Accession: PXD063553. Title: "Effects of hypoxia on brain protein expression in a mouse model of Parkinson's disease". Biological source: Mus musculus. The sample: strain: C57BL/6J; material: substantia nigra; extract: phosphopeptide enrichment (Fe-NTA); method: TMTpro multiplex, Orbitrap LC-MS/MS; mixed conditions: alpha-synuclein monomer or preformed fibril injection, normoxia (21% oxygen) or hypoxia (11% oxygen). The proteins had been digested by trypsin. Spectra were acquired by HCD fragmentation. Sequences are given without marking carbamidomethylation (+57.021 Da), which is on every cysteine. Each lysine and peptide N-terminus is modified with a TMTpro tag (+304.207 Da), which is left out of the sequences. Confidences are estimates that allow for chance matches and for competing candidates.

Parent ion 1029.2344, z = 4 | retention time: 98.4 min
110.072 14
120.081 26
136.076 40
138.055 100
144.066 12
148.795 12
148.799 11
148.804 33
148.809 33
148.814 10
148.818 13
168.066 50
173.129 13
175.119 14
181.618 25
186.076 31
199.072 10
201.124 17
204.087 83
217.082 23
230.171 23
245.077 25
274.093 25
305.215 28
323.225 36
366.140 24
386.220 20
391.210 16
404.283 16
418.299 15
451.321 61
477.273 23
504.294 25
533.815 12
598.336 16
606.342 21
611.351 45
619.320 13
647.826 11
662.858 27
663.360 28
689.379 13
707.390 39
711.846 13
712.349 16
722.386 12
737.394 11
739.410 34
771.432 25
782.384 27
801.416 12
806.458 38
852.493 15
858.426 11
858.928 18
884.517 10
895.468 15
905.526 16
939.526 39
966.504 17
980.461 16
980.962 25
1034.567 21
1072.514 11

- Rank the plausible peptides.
  LTHDIS[Phospho]LEEFEDEDLSEITDECGISLQCK (99%)

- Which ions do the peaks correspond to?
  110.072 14 immonium H
120.081 26 immonium F
136.076 40 unassigned
138.055 100 unassigned
144.066 12 unassigned
148.795 12 unassigned
148.799 11 unassigned
148.804 33 unassigned
148.809 33 unassigned
148.814 10 unassigned
148.818 13 unassigned
168.066 50 unassigned
173.129 13 unassigned
175.119 14 unassigned
181.618 25 unassigned
186.076 31 unassigned
199.072 10 unassigned
201.124 17 unassigned
204.087 83 unassigned
217.082 23 unassigned
230.171 23 unassigned
245.077 25 unassigned
274.093 25 unassigned
305.215 28 intact tag
323.225 36 unassigned
366.140 24 unassigned
386.220 20 b4 2+
391.210 16 unassigned
404.283 16 unassigned
418.299 15 b1
451.321 61 y1
477.273 23 b6-H3PO4 2+
504.294 25 unassigned
533.815 12 b7-H3PO4 2+
598.336 16 b8-H3PO4 2+
606.342 21 unassigned
611.351 45 y2
619.320 13 unassigned
647.826 11 unassigned
662.858 27 b9-H3PO4 2+
663.360 28 b9-H3PO4 2+ isotope
689.379 13 unassigned
707.390 39 unassigned
711.846 13 b9 2+
712.349 16 b9 2+ isotope
722.386 12 y3-NH3
737.394 11 unassigned
739.410 34 y3
771.432 25 b4
782.384 27 unassigned
801.416 12 unassigned
806.458 38 unassigned
852.493 15 y4
858.426 11 b12-H3PO4 2+
858.928 18 b12-H3PO4 2+ isotope
884.517 10 b5
895.468 15 unassigned
905.526 16 unassigned
939.526 39 y5
966.504 17 unassigned
980.461 16 b14-H3PO4 2+
980.962 25 b14-H3PO4 2+ isotope
1034.567 21 unassigned
1072.514 11 unassigned